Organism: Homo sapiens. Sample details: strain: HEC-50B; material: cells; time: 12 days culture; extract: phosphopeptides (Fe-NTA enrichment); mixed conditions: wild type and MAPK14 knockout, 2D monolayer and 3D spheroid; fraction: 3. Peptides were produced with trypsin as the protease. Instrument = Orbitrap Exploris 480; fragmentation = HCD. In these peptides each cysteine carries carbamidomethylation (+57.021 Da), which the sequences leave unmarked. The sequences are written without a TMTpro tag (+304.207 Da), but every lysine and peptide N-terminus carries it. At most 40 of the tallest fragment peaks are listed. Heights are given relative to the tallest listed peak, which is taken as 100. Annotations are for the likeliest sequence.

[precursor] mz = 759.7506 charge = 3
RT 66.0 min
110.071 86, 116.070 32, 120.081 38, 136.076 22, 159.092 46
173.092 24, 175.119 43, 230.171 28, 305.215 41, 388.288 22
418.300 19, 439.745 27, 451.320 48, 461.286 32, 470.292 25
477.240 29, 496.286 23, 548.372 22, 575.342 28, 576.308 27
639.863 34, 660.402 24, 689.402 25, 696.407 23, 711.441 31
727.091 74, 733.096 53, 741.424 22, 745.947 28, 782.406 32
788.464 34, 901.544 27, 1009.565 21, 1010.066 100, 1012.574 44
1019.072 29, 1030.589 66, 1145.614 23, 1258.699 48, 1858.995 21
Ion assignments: 175.119 = y1; 305.215 = intact tag; 461.286 = b3-H3PO4^2; 477.240 = y5; 575.342 = b5-H3PO4^2; 576.308 = y6; 639.863 = b6-H3PO4^2; 689.402 = y7; 696.407 = b7-H3PO4^2; 727.091 = prec-H3PO4^3; 745.947 = b8-H3PO4^2; 788.464 = y8; 901.544 = y9; 1012.574 = y10-H2O; 1030.589 = y10; 1145.614 = y11; 1258.699 = y12
Best candidate: KS[Phospho]DIDEIVLVGGSTR
Reliability: confident, 99%
Runners-up: nothing close
Elemental formula: C83[13C]14H168N21[15N]4O34P
Explained intensity: 44%
Cleavages seen: 9 of 14
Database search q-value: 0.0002
Source protein: Endoplasmic reticulum chaperone BiP (HSPA5, P11021)
Species: Homo sapiens
Measured neutral mass: 2276.230 Da